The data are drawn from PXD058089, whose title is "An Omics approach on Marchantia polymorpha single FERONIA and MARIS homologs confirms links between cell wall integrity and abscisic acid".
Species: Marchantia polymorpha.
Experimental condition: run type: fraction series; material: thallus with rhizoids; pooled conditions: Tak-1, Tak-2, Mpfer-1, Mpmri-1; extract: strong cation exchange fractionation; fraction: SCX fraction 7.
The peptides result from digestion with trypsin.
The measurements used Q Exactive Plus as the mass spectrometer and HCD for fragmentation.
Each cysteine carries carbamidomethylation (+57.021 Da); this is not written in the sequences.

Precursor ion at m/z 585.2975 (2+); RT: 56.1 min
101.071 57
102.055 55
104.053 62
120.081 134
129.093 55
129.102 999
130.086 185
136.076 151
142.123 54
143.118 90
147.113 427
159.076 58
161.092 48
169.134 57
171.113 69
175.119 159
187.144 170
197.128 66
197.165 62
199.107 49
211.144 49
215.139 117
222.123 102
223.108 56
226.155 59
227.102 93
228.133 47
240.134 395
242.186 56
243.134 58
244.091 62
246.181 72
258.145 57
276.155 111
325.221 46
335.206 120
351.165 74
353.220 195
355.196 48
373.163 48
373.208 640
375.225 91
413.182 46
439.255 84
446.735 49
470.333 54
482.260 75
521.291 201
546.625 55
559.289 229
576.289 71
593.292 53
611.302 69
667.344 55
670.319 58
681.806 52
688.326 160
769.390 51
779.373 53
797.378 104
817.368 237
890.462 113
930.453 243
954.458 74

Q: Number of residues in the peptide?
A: Peptide length = 9 residues.

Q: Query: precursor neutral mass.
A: Neutral mass: 1168.580 Da; formula: (m/z − 1.00728) × 2.

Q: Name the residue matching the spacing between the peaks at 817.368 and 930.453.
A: Observed difference: 113.085. Matching residue: leucine or isoleucine (L/I). Residue mass: 113.084.

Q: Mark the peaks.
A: y1 +K (147.113), y2 +E (276.155), y3 +P (373.208), y4 +W (559.289), y5 +E (688.326), y6 +E (817.368), y7 +L (930.453), b2 +[Gln->pyro-Glu]-QK (240.134), b3 +L (353.220), b4 +E (482.260), b5 +E (611.302), b6 +W (797.378), y1-H2O (129.102), y1-NH3 (130.086), y2-H2O (258.145), y3-H2O (355.196), y5-H2O (670.319), b2-H2O (222.123), b2-NH3 (223.108), b3-H2O (335.206), b5-H2O (593.292), b6-H2O (779.373), a3 (325.221), a6 (769.390), p-H2O(2+) (576.289), internal PE-CO (199.107), internal LE-CO (215.139), internal PE (227.102), internal KL (242.186), internal LE (243.134), internal EWP (413.182), imm(Q) (101.071), imm(E) (102.055)

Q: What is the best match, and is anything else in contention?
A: [Gln->pyro-Glu]-QKLEEWPEK
ID confidence: 99%
Close rivals: nothing close

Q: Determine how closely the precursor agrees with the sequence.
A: Taking 585.2955 as the calculated m/z, the error equals +3.4 ppm.

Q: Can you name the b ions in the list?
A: b2, b3, b4, b5 and b6.

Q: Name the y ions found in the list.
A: y1, y2, y3, y4, y5, y6 and y7.